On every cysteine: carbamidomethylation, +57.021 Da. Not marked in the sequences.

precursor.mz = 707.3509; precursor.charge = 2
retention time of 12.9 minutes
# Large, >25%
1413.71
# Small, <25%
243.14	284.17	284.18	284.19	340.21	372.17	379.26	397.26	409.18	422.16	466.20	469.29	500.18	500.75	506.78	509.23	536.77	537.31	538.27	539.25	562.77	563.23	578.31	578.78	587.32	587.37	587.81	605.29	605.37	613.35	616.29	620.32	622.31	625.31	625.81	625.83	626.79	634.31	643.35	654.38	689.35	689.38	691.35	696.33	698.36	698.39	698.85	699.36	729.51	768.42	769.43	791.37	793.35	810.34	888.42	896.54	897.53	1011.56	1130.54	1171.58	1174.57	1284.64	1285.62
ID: EICDKYHAIHK, 0.99
Modifications: only the fixed ones
Elemental formula: C62H96N18O18S
Monoisotopic mass: 1412.6871 Da
Mass error: +0.1 ppm
Share of listed intensity explained: 65%
Measured neutral mass: 1412.687 Da
Residues the ladder does not order: D4-K5, H7-A8, H10-K11
Assignments:
y(2) +HK	284.17
y(3) +I	397.26
y(5) +HA	605.37
y(6) +Y	768.42
y(8) +DK	1011.56
y(9) +C	1171.58
y(10) +I	1284.64
b(2) +EI	243.14
b(8)^2+	509.23
b(9) +I	1130.54
y(10)-NH3^2+	634.31
b(4)-H2O	500.18
b(10)-H2O^2+	625.31
parent-H2O^2+	698.36
parent-NH3^2+	698.85
parent	1413.71
internal YHA	372.17
parent-NH3^2+ iso1	699.36

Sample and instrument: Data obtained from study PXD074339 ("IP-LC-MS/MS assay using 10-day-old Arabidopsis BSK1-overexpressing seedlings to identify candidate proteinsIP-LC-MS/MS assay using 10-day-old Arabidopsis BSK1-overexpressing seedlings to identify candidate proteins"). The sample material stems from Arabidopsis thaliana. The sample: material: seedlings; time: 10 days; extract: anti-GFP immunoprecipitation. Digestion: trypsin. Instrument = timsTOF Pro; fragmentation = CID.